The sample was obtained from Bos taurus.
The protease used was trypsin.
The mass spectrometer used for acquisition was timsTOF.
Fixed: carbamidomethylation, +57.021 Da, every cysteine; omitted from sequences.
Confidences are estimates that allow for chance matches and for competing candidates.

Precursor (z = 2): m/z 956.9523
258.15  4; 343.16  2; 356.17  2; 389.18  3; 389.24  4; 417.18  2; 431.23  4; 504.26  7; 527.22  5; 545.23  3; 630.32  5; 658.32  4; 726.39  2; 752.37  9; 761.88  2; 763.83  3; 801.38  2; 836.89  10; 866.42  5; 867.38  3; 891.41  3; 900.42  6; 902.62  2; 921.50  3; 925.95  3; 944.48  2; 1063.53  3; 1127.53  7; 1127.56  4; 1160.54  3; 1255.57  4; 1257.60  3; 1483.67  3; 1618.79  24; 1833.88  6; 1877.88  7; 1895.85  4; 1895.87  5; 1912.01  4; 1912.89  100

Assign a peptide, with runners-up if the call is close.
LQGMDIQM[Oxidation]IDFTDIEK - firm, 99%

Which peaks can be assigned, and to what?
258.15  y2-H2O
389.18  internal IQM[Oxidation]
389.24  y3
417.18  internal GMDI
504.26  y4
527.22  b5-H2O
545.23  b5
658.32  b6
752.37  y6
891.41  y15-H2O^2
900.42  y15^2
1127.53  y9
1255.57  y10
1483.67  y12
1912.89  prec

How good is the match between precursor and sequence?
Since the calculated m/z is 956.9552, the error works out to -3.0 ppm.

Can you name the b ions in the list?
b5 and b6.

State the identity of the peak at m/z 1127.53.
The identity of the m/z 1127.53 peak is y9: the last 9 residues (MIDFTDIEK), charge 1+.

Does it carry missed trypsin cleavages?
None were missed.